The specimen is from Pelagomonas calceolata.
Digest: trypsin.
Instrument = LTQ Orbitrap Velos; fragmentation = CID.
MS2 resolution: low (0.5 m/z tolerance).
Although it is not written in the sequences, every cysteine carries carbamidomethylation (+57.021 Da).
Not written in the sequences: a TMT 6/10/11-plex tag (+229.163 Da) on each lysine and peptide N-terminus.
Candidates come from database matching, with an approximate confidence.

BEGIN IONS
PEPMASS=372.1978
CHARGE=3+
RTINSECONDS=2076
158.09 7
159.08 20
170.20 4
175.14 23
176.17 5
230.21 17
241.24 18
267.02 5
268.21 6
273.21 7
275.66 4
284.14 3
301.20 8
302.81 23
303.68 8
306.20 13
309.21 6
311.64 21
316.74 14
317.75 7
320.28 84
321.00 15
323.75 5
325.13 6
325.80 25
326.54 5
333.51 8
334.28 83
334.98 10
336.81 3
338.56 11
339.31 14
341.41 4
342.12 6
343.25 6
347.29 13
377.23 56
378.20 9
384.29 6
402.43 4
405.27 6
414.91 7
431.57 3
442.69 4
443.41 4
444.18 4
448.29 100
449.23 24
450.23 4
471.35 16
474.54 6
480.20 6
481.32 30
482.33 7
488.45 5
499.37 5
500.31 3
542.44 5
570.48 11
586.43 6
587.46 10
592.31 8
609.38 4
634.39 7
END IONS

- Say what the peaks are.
  175.14: y1, 306.20: y2, 377.23: y3, 448.29: y4, 634.39: y5, 481.32: b2, 241.24: b2++, 334.28: b3++, 405.27: b5++, 339.31: a1, 159.08: imm. W, 378.20: y3 iso1, 449.23: y4 iso1, 482.33: b2 iso1

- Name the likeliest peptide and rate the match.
  HNWAAMR
Posterior probability: 95%

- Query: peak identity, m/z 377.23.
  Ion y3 is the peak at m/z 377.23: the last 3 residues (AMR), charge 1+.

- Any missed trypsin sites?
  Zero missed sites.

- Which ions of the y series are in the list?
  y1, y2, y3, y4 and y5.